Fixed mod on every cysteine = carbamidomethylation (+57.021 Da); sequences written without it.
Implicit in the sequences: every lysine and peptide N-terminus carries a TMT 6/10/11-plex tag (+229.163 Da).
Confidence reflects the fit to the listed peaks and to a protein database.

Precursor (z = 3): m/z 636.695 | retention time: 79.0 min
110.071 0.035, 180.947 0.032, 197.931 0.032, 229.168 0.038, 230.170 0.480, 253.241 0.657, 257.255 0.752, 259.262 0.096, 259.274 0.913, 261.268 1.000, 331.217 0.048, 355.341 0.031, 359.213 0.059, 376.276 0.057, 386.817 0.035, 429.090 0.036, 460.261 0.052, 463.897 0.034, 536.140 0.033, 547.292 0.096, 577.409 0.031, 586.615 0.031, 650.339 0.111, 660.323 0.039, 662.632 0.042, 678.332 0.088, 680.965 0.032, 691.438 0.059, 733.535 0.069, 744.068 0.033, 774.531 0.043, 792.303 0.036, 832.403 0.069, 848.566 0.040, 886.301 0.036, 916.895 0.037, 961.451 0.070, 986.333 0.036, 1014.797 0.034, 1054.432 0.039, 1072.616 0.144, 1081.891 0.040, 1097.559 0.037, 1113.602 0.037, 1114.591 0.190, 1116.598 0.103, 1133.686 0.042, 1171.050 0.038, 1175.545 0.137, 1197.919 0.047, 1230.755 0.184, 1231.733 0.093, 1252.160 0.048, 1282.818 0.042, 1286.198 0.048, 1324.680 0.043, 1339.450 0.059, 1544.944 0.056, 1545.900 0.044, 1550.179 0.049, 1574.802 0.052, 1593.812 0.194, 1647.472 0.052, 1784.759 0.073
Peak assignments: {"intact tag": 230.17, "a(1)": 331.22, "b(1)": 359.21, "y(1)": 376.28, "b(2)": 460.26, "b(3)": 547.29, "a(4)": 650.34, "b(4)-H2O": 660.32, "b(4)": 678.33, "y(2)": 733.54, "b(6)": 832.40, "y(3)": 848.57, "b(7)": 961.45, "y(6)": 1133.69, "b(9)": 1175.55, "y(7)": 1230.76}
Candidates:
- ETSMPGEVDKK 90%
Share of listed intensity explained: 22% | Bond coverage: 10 of 10 | Protein match: Lissencephaly-1 homolog (MGAL_10B066324, A0A8B6GU85) | Location: 34-44 | Species: Mytilus galloprovincialis | Measured neutral mass: 1907.063 Da

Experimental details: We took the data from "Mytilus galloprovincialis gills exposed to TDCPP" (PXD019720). Sample origin: Mytilus galloprovincialis. Recorded for this sample: run type: fraction series; material: gills; mixed conditions: control, solvent control (acetone) and TDCPP 10 µg/L at 7 and 28 days; extract: high pH reversed-phase peptide fraction; fraction: fraction 4. For digestion, trypsin was used. The data come from LTQ Orbitrap Elite.